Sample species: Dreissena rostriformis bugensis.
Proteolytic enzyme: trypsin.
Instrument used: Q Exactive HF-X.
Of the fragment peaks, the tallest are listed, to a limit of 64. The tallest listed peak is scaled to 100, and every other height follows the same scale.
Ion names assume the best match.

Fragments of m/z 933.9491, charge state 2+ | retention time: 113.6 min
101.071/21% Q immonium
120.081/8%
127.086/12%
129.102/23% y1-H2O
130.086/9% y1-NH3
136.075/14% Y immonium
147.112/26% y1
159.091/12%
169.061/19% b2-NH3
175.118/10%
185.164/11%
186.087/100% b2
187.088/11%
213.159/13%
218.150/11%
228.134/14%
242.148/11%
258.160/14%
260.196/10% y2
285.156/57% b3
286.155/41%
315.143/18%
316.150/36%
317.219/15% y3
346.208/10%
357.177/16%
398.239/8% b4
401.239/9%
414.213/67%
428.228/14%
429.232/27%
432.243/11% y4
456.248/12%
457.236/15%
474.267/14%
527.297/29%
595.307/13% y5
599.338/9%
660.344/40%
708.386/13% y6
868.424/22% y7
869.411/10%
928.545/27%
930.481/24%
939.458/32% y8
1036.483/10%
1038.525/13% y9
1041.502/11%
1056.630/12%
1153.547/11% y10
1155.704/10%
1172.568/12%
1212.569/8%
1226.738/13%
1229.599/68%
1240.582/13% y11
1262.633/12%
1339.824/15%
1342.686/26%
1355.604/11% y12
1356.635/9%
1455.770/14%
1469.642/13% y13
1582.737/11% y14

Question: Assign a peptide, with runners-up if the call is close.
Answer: GQVLNDSDVAC[Carbamidomethyl]LYDGLK 0.99